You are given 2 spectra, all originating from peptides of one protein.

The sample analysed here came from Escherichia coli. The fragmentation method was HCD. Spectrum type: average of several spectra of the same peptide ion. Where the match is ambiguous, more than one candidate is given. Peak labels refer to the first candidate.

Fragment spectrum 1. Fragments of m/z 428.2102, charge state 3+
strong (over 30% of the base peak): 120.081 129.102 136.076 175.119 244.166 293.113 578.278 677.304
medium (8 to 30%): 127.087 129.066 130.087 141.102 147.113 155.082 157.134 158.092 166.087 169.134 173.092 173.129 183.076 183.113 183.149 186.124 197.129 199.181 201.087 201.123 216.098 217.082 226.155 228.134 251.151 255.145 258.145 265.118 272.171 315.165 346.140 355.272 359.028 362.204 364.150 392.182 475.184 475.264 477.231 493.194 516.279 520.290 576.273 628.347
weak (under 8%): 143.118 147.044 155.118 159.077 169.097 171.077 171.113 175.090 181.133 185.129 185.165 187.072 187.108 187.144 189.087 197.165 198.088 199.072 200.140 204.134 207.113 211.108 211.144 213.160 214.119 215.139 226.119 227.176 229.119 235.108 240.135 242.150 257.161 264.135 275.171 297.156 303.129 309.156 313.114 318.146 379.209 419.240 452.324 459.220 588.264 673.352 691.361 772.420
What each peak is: 147.113 is y1 +K; 275.171 is y2 +Q; 362.204 is y3 +S; 477.231 is y4 +D; 578.278 is y5 +T; 691.361 is y6 +L; 201.087 is b2 +EA; 364.150 is b3 +Y; 493.194 is b4 +E; 129.102 is y1-H2O; 130.087 is y1-NH3; 257.161 is y2-H2O; 258.145 is y2-NH3; 459.220 is y4-H2O; 673.352 is y6-H2O; 772.420 is y7-H2O; 183.076 is b2-H2O; 346.140 is b3-H2O; 475.184 is b4-H2O; 173.092 is a2; 392.182 is internal YEV; 136.076 is Imm-Y
Call: EAYEVLTDSQK
Posterior probability: 99%

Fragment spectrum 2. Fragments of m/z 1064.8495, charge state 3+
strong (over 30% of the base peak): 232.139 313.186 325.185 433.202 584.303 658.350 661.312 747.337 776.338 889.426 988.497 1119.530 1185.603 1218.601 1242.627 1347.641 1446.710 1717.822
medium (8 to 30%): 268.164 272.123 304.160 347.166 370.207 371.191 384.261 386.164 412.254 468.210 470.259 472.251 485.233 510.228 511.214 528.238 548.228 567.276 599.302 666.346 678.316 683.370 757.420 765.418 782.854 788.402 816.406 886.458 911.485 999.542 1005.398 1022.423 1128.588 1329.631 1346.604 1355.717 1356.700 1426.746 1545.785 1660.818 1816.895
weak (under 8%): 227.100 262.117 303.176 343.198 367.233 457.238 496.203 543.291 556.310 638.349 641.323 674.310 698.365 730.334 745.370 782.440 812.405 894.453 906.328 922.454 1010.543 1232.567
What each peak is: 232.139 is y2 +GR; 347.166 is y3 +D; 658.350 is y6 +PTL; 757.420 is y7 +V; 886.458 is y8 +E; 999.542 is y9 +I; 1128.588 is y10 +E; 1185.603 is y11 +G; 1242.627 is y12 +G; 1355.717 is y13 +L; 1426.746 is y14 +A; 1446.710 is y27 2+; 528.238 is b5; 1022.423 is b9; 1232.567 is b11 +PI; 1346.604 is b12 +N; 543.291 is y5-H2O; 641.323 is y6-NH3; 370.207 is y7-H2O 2+; 584.303 is y11-H2O 2+; 510.228 is b5-H2O; 511.214 is b5-NH3; 906.328 is b8-NH3; 1005.398 is b9-NH3; 313.186 is internal AALG; 325.185 is internal PIN; 472.251 is internal PINF; 1356.700 is y13 13C
Call: EGNNLYCEVPINFAMAALGGEIEVPTLDGR
Posterior probability: 99%

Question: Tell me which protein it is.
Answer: Chaperone protein DnaJ (dnaJ, P08622).

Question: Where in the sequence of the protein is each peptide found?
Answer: EAYEVLTDSQK (52-62), EGNNLYCEVPINFAMAALGGEIEVPTLDGR (259-288).

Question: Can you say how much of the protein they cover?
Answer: That is 41 of 376 residues, so 11%.